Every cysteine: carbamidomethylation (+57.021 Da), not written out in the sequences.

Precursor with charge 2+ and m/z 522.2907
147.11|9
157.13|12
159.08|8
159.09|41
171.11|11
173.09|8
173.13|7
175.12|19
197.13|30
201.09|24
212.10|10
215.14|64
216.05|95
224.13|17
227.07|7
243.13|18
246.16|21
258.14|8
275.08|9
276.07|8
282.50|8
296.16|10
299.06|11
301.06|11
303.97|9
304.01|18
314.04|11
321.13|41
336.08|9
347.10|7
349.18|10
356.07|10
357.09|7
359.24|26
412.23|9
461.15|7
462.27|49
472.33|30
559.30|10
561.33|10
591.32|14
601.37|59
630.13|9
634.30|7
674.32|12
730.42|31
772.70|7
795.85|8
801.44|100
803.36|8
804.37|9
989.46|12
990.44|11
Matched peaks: 175.12 [y1+] | 246.16 [y2+] | 359.24 [y3+] | 472.33 [y4+] | 601.37 [y5+] | 730.42 [y6+] | 801.44 [y7+] | 243.13 [b2+] | 296.16 [b3-H2O+] | 215.14 [a2+]
Proposed peptide: EIAEELLAR
Posterior probability: 0.99
Alternatives: none
Elemental formula: C45H78N12O16
Error: +0.9 ppm
Share of listed intensity explained: 37%
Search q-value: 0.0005
Order taken from the database: E1-I2
Probably mixed in: NCDALWEDFHQK (3+), giving 147.11 [y1+] | 275.08 [b2+] | 412.23 [y3+] | 461.15 [b4+] | 559.30 [y4+] | 674.32 [y5+]

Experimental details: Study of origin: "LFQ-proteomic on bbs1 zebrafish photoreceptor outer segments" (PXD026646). The origin of the sample is Danio rerio. Recorded for this sample: material: photoreceptor outer segments (retina); genotype: bbs1 knockout; time: adult, 5 months; extract: sucrose gradient enriched outer segments. Proteolytic enzyme: trypsin. Spectra were acquired by HCD fragmentation; the instrument was Q Exactive HF.